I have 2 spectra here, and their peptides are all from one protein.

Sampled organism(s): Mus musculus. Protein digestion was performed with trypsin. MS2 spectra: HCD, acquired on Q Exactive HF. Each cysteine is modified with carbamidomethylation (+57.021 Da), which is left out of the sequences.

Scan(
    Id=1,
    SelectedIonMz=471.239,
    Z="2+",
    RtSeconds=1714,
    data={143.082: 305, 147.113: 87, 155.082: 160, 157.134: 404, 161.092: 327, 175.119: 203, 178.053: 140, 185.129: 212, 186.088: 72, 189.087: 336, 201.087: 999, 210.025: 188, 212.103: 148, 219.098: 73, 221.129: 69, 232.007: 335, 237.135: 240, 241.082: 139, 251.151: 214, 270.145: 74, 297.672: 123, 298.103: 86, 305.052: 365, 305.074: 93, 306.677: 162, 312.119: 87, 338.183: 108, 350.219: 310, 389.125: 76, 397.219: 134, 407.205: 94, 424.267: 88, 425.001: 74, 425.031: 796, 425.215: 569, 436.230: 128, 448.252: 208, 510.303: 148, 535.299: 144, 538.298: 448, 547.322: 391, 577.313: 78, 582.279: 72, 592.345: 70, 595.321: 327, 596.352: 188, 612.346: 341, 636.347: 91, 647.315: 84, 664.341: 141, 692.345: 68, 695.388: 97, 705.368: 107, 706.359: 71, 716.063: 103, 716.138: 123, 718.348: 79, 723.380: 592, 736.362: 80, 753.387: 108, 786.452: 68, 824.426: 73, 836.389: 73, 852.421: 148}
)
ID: STVHLGQEA
Confidence in the match: very strong
Peak annotations: 161.092 a2; 189.087 b2; 201.087 y2-H2O; 219.098 y2; 270.145 b3-H2O; 338.183 TVH internal; 350.219 VHL internal; 397.219 a4; 407.205 b4-H2O; 425.215 b4; 436.230 HLGQ internal; 510.303 a5; 538.298 b5; 577.313 b6-H2O; 595.321 b6; 695.388 a7; 705.368 b7-H2O; 706.359 b7-NH3; 723.380 b7; 736.362 y7-NH3; 753.387 y7; 824.426 a8; 852.421 b8

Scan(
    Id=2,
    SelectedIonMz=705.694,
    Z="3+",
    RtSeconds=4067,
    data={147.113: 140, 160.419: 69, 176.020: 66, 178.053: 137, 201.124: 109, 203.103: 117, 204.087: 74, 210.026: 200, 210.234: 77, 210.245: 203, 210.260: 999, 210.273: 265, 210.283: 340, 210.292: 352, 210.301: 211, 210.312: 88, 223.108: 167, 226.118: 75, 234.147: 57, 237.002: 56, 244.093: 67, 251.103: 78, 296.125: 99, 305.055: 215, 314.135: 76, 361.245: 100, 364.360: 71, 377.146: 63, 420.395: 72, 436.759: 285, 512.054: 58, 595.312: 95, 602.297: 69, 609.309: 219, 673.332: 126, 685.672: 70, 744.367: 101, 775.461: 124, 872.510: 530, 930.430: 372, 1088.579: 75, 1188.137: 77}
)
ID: SYLTHAAGEPSEPSDIVTIK
Confidence in the match: very strong
Peak annotations: 147.113 y1; 223.108 a2; 251.103 b2; 296.125 EPS-H2O internal; 314.135 EPS internal; 361.245 y3; 436.759 y8++; 602.297 b5; 673.332 b6; 744.367 b7; 775.461 y7; 872.510 y8; 930.430 b9; 1088.579 y10

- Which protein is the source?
  Alpha-1B-glycoprotein (A1bg, Q19LI2).

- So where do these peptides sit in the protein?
  SYLTHAAGEPSEPSDIVTIK (196-215), STVHLGQEA (429-437).

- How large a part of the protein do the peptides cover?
  29 of 512 residues covered (6%).